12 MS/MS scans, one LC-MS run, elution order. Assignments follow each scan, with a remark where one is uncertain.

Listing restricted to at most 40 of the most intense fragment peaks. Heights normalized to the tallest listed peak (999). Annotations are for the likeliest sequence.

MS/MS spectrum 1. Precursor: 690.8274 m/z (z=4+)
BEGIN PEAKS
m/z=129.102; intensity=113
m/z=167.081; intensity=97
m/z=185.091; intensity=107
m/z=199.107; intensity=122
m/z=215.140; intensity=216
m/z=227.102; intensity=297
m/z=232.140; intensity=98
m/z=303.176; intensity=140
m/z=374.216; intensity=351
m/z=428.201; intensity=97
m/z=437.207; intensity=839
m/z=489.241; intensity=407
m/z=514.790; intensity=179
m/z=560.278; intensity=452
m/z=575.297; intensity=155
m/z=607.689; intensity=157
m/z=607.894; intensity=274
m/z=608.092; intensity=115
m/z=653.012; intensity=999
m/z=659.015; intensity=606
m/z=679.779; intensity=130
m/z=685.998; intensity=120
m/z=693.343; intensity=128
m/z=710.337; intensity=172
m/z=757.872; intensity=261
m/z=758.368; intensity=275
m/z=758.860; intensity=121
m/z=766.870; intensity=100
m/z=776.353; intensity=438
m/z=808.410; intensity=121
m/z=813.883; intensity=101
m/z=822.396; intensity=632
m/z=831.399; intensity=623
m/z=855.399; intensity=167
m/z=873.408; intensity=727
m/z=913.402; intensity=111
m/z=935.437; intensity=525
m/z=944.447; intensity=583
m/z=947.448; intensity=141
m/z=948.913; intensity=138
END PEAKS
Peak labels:
y2: 232.140
y3: 303.176
y4: 374.216
y5: 489.241
y6: 560.278
y8: 776.353
y9: 873.408
y9++: 437.207
b14++: 766.870
b15++: 831.399
b17++: 944.447
y9-H2O: 855.399
y9-H2O++: 428.201
b13-H2O++: 693.343
b14-H2O++: 757.872
b14-NH3++: 758.368
b15-H2O++: 822.396
b17-H2O++: 935.437
a2: 215.140
int PS-H2O: 167.081
int PS: 185.091
int EP-CO: 199.107
int EP: 227.102
Top candidate: ELGDIQGHSRPVNEEPEPSEADAAGR
Match probability: 90%
Theoretical neutral mass: 2759.2747 Da
Backbone bonds with an ion: 9 of 25
Taxon: Mus musculus

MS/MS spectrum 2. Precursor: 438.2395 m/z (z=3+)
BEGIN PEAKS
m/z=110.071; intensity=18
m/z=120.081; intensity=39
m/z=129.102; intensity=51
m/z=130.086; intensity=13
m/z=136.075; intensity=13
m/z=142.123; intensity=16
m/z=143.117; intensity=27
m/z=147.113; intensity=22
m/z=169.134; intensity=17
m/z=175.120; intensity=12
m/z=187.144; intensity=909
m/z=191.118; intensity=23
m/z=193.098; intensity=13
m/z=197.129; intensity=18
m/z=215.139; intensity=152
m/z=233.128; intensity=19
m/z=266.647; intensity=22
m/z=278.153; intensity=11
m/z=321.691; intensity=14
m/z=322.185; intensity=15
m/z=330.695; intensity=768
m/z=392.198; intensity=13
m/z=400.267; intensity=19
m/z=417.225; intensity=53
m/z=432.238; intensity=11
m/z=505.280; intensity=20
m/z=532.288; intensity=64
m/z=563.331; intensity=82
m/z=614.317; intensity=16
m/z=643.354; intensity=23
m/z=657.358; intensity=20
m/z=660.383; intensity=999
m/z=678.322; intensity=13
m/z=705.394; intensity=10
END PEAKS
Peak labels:
y1: 147.113
y2: 278.153
y3: 392.198
y4: 505.280
y6: 705.394
y7++: 417.225
y1-H2O: 129.102
y1-NH3: 130.086
b6-NH3: 678.322
p-H2O+++: 432.238
imm(H): 110.071
Top candidate: QLTHQSIINMK
Match probability: 90%
Theoretical neutral mass: 1311.6969 Da
Backbone bonds with an ion: 6 of 10
Taxon: Mus musculus

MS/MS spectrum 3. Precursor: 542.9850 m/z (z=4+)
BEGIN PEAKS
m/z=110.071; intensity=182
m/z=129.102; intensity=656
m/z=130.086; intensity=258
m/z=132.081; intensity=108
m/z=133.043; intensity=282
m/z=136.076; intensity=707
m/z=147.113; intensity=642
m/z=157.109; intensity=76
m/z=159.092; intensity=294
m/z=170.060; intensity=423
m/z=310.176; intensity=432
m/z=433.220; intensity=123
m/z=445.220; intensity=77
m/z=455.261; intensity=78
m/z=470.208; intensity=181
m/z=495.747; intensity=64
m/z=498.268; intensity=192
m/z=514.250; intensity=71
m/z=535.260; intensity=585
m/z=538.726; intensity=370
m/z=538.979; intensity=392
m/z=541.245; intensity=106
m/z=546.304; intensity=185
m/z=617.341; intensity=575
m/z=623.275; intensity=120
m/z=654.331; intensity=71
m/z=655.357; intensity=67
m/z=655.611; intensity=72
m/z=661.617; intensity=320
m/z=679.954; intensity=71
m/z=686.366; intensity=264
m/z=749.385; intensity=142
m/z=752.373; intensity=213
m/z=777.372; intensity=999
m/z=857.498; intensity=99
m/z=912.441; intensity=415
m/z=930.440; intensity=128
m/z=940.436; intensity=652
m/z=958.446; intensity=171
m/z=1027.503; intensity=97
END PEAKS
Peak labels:
y1: 147.113
y6: 752.373
y7++: 445.220
y8++: 495.747
y15+++: 623.275
y16+++: 661.617
y1-H2O: 129.102
y1-NH3: 130.086
p-NH3++++: 538.726
imm(H): 110.071
imm(C(cam)): 133.043
imm(W): 159.092
p-NH3++++ isotope: 538.979
Top candidate: WDDRSC[Carbamidomethyl]TEETHGFIC[Carbamidomethyl]QK
Match probability: 90%
Theoretical neutral mass: 2167.9051 Da
Backbone bonds with an ion: 6 of 16
Taxon: Mus musculus
Probably co-isolated: RFEIAC[Carbamidomethyl]YK, 2+, precursor 543.77. Ions: y2 310.176, b3 433.220, y3 470.208, y4 541.245, b4 546.304, b5 617.341, y5 654.331, b6 777.372, y7 930.440, b7 940.436

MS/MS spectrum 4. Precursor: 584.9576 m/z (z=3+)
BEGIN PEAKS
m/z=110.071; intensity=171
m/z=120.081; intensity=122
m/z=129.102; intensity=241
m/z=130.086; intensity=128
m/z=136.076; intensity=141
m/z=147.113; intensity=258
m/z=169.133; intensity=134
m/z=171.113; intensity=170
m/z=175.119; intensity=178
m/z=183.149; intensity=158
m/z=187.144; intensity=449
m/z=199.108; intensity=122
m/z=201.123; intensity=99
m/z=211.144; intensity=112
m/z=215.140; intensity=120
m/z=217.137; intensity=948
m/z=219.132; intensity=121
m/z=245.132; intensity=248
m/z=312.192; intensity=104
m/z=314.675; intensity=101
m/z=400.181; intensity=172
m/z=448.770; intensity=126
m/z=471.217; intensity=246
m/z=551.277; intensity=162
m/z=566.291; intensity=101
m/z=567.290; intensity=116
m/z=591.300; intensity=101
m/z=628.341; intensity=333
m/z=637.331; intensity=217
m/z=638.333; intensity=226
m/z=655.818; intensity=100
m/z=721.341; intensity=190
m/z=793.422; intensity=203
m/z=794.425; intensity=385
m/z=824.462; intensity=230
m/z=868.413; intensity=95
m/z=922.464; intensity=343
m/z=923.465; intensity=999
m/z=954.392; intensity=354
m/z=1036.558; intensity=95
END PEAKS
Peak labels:
y1: 147.113
y11++: 591.300
y12++: 655.818
y13++: 721.341
y15+++: 551.277
b2: 199.108
b3: 312.192
y1-H2O: 129.102
y1-NH3: 130.086
a2: 171.113
imm(H): 110.071
Top candidate: TPLMEAAENNHLDAVK
Match probability: 90%
Theoretical neutral mass: 1751.8512 Da
Backbone bonds with an ion: 6 of 15
Taxon: Mus musculus
Probably co-isolated: MIEGVAYEVR, 2+, precursor 583.80. Ions: y1 175.119, b2 245.132, y4 566.291, y5 637.331, y7 793.422, y8 922.464

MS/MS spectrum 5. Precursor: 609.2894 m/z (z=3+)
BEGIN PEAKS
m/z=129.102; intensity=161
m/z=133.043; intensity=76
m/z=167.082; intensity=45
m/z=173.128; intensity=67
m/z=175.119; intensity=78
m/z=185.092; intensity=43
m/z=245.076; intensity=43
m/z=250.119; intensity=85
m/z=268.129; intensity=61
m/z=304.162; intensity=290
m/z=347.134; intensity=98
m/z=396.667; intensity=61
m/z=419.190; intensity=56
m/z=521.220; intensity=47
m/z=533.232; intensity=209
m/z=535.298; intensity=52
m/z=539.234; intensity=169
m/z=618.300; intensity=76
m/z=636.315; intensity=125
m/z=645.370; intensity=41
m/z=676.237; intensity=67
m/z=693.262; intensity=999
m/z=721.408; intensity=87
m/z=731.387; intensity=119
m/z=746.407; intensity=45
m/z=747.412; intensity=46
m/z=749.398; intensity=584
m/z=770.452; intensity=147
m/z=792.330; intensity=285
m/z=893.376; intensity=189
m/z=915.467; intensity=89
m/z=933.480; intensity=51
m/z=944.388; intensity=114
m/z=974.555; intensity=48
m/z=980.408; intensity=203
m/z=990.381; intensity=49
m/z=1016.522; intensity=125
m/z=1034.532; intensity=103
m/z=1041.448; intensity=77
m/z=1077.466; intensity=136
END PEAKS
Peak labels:
y1: 175.119
y2: 304.162
y3: 419.190
y4: 533.232
y5: 693.262
y5++: 347.134
y6: 792.330
y6++: 396.667
y7: 893.376
y8: 980.408
y9: 1077.466
y9++: 539.234
b5: 636.315
b6: 749.398
b8: 933.480
b9: 1034.532
y5-NH3: 676.237
b5-H2O: 618.300
b6-H2O: 731.387
b8-H2O: 915.467
b9-H2O: 1016.522
a6: 721.408
int PS-H2O: 167.082
int PS: 185.092
int DE: 245.076
imm(C(cam)): 133.043
Top candidate: KFWSSLPSTVC[Carbamidomethyl]NDER
Match probability: 99%
Theoretical neutral mass: 1824.8465 Da
Backbone bonds with an ion: 10 of 14
Taxon: Mus musculus

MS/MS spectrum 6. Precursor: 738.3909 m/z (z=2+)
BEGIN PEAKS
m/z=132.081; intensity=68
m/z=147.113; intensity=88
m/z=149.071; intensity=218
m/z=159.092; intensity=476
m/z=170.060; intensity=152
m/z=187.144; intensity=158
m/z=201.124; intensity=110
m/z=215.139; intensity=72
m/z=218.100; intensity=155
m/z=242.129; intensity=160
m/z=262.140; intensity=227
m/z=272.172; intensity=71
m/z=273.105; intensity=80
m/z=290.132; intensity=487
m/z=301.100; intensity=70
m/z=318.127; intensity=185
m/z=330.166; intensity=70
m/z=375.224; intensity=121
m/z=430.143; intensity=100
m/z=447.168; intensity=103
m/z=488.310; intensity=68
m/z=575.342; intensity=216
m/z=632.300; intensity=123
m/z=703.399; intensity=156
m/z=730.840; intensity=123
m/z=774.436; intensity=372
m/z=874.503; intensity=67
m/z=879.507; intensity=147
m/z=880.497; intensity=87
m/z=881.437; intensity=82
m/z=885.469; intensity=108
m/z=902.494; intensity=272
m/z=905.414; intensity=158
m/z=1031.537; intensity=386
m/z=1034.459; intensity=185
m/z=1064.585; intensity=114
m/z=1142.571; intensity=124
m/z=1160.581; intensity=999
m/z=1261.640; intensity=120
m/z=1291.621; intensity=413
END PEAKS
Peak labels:
y5: 575.342
y8: 874.503
y13: 1261.640
b2: 215.139
a2: 187.144
Top candidate: TLGDSGAGELVLSTR
Match probability: 60%
Probably co-isolated: WMEEQAQSLIDK, 2+, precursor 739.35. Ions: y1 147.113, y2 262.140, b2 318.127, y3 375.224, b3 447.168, y4 488.310, y6 703.399, y7 774.436, y8 902.494, y9 1031.537, y10 1160.581, y11 1291.621

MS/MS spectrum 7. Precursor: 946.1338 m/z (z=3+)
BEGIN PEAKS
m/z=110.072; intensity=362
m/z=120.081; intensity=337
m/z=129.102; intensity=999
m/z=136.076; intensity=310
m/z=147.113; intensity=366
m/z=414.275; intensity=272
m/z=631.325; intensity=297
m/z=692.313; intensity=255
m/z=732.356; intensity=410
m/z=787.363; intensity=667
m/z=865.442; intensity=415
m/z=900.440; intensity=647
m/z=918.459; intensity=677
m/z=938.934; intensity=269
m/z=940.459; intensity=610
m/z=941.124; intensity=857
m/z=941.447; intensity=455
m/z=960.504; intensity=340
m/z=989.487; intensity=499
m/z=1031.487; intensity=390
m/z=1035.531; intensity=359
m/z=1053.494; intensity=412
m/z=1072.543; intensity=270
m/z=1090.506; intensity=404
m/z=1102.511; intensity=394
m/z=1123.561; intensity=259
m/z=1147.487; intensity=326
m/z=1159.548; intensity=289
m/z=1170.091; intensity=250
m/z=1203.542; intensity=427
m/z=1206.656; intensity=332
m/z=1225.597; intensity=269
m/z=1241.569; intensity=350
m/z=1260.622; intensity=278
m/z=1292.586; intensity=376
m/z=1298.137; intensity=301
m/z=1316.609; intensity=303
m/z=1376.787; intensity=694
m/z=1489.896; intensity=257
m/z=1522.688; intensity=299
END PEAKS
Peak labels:
y1: 147.113
y9: 960.504
y10: 1123.561
y11: 1260.622
y19++: 1102.511
y20++: 1159.548
b8: 989.487
b15++: 938.934
b17++: 1031.487
y1-H2O: 129.102
p-NH3+++: 940.459
imm(H): 110.072
imm(Y): 136.076
Top candidate: KNIYNLNEDEELTHYGQSLADIEK
Match probability: 90%
Theoretical neutral mass: 2835.3563 Da
Backbone bonds with an ion: 8 of 23
Taxon: Mus musculus

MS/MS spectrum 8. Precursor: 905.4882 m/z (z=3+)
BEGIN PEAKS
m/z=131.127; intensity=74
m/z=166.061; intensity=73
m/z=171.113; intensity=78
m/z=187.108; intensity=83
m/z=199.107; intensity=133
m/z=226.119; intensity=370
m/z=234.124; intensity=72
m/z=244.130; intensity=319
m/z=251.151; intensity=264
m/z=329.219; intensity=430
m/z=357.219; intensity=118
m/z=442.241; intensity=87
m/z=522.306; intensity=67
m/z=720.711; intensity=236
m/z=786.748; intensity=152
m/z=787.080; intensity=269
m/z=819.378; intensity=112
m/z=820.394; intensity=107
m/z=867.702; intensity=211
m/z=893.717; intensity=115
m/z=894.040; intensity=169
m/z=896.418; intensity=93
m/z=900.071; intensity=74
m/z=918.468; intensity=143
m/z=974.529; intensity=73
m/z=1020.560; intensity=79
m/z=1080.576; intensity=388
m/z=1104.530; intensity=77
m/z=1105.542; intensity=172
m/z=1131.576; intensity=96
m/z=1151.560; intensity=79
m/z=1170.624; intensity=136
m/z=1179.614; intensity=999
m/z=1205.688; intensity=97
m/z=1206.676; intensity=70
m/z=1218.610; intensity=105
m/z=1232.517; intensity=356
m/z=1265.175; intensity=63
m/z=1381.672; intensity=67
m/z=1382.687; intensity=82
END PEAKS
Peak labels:
y4: 442.241
y9: 1020.560
y11: 1205.688
y17++: 974.529
y19++: 1080.576
y21++: 1179.614
b2: 187.108
b3: 244.130
b4: 357.219
y21-H2O++: 1170.624
b3-H2O: 226.119
a4: 329.219
int GL: 171.113
int PT: 199.107
Top candidate: VSGLPTPDLSWQLDGKPIRPDSAHK
Match probability: 90%
Theoretical neutral mass: 2713.4188 Da
Backbone bonds with an ion: 8 of 24

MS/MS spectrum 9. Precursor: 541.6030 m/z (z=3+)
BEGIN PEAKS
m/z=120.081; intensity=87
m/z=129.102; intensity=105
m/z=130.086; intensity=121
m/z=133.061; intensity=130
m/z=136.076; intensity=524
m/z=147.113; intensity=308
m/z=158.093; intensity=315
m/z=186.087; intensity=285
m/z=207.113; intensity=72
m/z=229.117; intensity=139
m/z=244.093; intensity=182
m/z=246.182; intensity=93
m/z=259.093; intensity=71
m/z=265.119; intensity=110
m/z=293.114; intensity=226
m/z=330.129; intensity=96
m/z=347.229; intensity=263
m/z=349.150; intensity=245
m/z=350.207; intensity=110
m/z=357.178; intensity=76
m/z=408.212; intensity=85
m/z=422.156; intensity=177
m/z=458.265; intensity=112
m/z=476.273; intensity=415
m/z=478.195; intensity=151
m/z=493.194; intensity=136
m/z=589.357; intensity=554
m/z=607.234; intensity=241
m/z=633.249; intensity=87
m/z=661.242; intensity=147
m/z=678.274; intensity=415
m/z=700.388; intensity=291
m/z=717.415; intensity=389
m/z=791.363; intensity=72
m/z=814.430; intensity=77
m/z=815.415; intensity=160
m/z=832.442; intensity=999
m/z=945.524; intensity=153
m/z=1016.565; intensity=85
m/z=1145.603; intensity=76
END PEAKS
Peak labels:
y1: 147.113
y2: 246.182
y3: 347.229
y4: 476.273
y5: 589.357
y6: 717.415
y7: 832.442
y8: 945.524
y9: 1016.565
y10: 1145.603
b2: 186.087
b3: 349.150
b4: 478.195
b5: 607.234
b6: 678.274
b7: 791.363
y1-H2O: 129.102
y1-NH3: 130.086
y4-H2O: 458.265
y6-NH3: 700.388
y6-H2O++: 350.207
y7-H2O: 814.430
y7-NH3: 815.415
y7-NH3++: 408.212
b6-NH3: 661.242
a2: 158.093
int LD: 229.117
int DQ: 244.093
int EE: 259.093
int YE-CO: 265.119
int YE: 293.114
int EEA: 330.129
int LDQ: 357.178
int YEE: 422.156
int AYEE: 493.194
imm(Y): 136.076
Top candidate: NAYEEALDQLETVK
Match probability: 99%
Theoretical neutral mass: 1621.7835 Da
Backbone bonds with an ion: 12 of 13
Taxon: Mus musculus

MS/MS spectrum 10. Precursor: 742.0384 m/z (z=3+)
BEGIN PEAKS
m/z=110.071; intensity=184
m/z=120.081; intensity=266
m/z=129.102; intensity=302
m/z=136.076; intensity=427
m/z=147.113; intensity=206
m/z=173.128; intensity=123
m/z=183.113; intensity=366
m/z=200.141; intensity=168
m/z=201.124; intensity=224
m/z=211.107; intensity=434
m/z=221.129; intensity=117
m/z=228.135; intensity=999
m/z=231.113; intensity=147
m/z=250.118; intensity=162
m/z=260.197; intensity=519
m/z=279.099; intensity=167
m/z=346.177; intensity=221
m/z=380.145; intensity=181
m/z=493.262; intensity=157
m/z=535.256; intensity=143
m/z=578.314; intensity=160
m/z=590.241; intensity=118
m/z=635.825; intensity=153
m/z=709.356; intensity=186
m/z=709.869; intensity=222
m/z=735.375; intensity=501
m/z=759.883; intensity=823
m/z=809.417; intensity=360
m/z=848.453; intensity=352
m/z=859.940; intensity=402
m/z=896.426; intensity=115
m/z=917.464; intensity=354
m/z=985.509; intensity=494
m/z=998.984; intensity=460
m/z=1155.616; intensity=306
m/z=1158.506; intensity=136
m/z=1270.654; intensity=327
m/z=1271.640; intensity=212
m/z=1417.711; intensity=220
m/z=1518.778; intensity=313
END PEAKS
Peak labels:
y1: 147.113
y2: 260.197
y4: 535.256
y6: 735.375
y7: 848.453
y8: 985.509
y8++: 493.262
y10: 1155.616
y10++: 578.314
y11: 1270.654
y11++: 635.825
y12: 1417.711
y12++: 709.356
y13: 1518.778
y13++: 759.883
y14++: 809.417
y15++: 859.940
y16++: 917.464
y17++: 998.984
b2: 228.135
y1-H2O: 129.102
b2-NH3: 211.107
b5-NH3: 590.241
a2: 200.141
int TV-CO: 173.128
int TV-H2O: 183.113
int TV: 201.124
int YD: 279.099
int YDT: 380.145
imm(H): 110.071
imm(F): 120.081
imm(Y): 136.076
Top candidate: LNYDTVTFDGLHISLC[Carbamidomethyl]DLK
Match probability: 99%
Theoretical neutral mass: 2223.0882 Da
Backbone bonds with an ion: 14 of 18
Taxon: Mus musculus

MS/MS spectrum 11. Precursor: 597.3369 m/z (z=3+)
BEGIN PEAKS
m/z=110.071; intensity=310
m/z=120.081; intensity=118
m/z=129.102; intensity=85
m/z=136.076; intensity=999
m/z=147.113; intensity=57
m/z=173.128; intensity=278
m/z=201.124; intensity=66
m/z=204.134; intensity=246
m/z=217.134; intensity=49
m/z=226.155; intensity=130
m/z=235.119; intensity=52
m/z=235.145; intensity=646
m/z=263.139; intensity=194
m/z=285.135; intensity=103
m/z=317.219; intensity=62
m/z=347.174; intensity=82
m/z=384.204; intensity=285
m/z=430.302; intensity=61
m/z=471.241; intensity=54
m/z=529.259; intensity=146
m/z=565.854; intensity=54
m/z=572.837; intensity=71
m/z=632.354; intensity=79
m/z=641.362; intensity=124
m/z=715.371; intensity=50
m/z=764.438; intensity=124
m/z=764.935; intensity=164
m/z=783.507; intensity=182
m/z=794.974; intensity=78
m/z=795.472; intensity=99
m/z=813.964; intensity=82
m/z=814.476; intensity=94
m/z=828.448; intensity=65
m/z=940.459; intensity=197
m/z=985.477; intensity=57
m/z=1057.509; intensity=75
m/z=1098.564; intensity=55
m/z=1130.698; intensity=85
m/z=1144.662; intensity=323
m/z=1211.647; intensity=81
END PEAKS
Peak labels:
y1: 147.113
y2: 204.134
y3: 317.219
y4: 430.302
y10: 1144.662
y10++: 572.837
y11++: 641.362
y13++: 764.438
y14++: 813.964
b2: 263.139
y1-H2O: 129.102
y11-H2O++: 632.354
a2: 235.145
int HP: 235.119
int FH: 285.135
int VFH: 384.204
int LDEI: 471.241
int FHPF: 529.259
int PFLDEI: 715.371
imm(H): 110.071
imm(F): 120.081
imm(Y): 136.076
y13++ isotope: 764.935
Top candidate: YVVFHPFLDEILIGK
Match probability: 99%
Theoretical neutral mass: 1788.9814 Da
Backbone bonds with an ion: 8 of 14
Taxon: Mus musculus

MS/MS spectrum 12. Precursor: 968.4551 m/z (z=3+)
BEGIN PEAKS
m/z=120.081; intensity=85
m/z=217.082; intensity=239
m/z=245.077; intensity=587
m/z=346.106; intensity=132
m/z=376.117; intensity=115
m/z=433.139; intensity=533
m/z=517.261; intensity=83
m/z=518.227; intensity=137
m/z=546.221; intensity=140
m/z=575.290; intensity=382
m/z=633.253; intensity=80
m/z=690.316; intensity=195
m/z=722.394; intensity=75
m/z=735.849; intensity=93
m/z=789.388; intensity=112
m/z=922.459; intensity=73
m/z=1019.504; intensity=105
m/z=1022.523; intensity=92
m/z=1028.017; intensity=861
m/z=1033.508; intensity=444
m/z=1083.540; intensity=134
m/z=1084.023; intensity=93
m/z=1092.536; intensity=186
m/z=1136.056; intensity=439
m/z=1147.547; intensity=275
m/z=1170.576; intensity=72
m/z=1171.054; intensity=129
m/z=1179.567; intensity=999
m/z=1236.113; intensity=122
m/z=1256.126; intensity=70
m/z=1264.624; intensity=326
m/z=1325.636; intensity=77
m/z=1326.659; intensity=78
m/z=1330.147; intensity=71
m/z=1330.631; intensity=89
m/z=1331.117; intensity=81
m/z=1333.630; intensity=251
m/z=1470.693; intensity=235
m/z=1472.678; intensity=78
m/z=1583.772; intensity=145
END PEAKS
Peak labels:
y6: 575.290
y7: 690.316
y8: 789.388
y10: 1033.508
y10++: 517.261
y11: 1147.547
y12: 1333.630
y13: 1470.693
y13++: 735.849
y14: 1583.772
y16++: 922.459
y18++: 1028.017
y19++: 1092.536
y20++: 1136.056
y21++: 1179.567
y22++: 1236.113
y23++: 1264.624
y24++: 1330.147
b2: 245.077
b3: 376.117
b4: 433.139
b5: 546.221
b6: 633.253
y18-NH3++: 1019.504
y19-H2O++: 1083.540
y19-NH3++: 1084.023
y21-H2O++: 1170.576
y21-NH3++: 1171.054
y23-NH3++: 1256.126
a2: 217.082
a5: 518.227
imm(F): 120.081
Top candidate: DEMGLSSEPNFILHWNPFVDGANTGR
Match probability: 99%
Theoretical neutral mass: 2902.3344 Da
Backbone bonds with an ion: 16 of 25
Taxon: Mus musculus

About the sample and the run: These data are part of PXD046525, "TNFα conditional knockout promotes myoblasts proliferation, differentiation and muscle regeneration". This one is from Mus musculus. Nuclear/cytoplasmic protein kit extraction, sonication, acetone precipitation, trypsin digestion, DTT/IAA; nanoLC (EASY-nLC 1200, 25 cm C18, 90 min gradient) on Orbitrap Exploris 480 with FAIMS (-45/-65 V), DDA top-25 HCD. Recorded for this sample: material: primary myoblasts; genotype: floxed control (Tnf flox); time: 2 days differentiation; extract: nuclear protein fraction. Cleavage enzyme: trypsin. Data were collected with HCD fragmentation on Orbitrap Exploris 480.